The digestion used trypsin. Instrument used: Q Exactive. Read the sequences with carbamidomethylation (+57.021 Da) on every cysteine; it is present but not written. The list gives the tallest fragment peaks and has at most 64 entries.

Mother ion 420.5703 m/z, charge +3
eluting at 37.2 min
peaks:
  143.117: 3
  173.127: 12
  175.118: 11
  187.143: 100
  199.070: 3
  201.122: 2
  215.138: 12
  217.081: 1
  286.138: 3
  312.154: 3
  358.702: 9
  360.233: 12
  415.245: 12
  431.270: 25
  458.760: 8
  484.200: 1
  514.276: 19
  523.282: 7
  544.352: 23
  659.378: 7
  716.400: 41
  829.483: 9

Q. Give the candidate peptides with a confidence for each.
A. TIESLGDLAGKR (very strong)

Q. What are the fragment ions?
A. 173.127 is int. SL-CO, 175.118 is y1, 187.143 is a2, 199.070 is int. ES-H2O, 201.122 is int. SL, 215.138 is b2, 217.081 is int. ES, 286.138 is int. LGD, 358.702 is y7++, 360.233 is y3, 415.245 is y8++, 431.270 is y4, 458.760 is y9++, 514.276 is y10-H2O++, 523.282 is y10++, 544.352 is y5, 659.378 is y6, 716.400 is y7, 829.483 is y8

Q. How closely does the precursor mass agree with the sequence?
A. m/z calculated: 420.5700. Resulting error: +0.8 ppm.

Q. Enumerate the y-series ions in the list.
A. y1, y3, y4, y5, y6, y7, y8, y9 and y10.